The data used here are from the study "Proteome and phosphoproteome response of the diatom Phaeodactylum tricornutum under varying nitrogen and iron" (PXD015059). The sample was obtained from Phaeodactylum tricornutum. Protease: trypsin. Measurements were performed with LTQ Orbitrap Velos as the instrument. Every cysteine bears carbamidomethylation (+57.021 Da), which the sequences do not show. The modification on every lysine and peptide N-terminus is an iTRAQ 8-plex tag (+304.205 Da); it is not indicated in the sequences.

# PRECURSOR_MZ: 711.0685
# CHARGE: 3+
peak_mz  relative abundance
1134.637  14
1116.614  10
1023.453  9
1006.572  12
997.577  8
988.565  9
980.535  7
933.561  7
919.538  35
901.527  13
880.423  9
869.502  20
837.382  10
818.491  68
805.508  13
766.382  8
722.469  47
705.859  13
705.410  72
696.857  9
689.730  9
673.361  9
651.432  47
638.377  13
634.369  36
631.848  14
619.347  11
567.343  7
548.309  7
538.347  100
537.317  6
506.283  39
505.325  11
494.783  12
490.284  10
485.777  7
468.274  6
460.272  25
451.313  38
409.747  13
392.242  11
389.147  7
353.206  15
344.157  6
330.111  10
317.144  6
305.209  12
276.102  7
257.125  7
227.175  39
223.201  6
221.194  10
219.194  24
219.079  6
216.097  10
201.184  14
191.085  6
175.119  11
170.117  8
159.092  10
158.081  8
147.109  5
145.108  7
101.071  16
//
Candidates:
1. SIEAITSQQM[Oxidation]ALSK - 99%
Mods: oxidation on M10 | Elemental formula: C77[13C]14H159N23[15N]2O30S | Calculated mass: 2130.1816 Da | Mass error: +1.0 ppm | Observed mass: 2130.184 Da | Order not fixed by the main ion series: none
Peak labels:
101.071	Imm-Q
191.085	internal M[Oxidation]A-CO
216.097	internal SQ
219.079	internal M[Oxidation]A
257.125	internal QQ
276.102	internal QM[Oxidation]
305.209	cleaved tag
317.144	internal TSQ
344.157	internal SQQ
392.242	b1
451.313	y1
490.284	y6-H2O++
505.325	b2
538.347	y2
634.369	b3
651.432	y3
689.730	prec-CH4SO+++
705.410	b4
722.469	y4
805.508	y5-CH4SO
818.491	b5
869.502	y5
901.527	b6-H2O
919.538	b6
933.561	y6-CH4SO
980.535	y6-NH3
988.565	b7-H2O
997.577	y6
1006.572	b7
1116.614	b8-H2O
1134.637	b8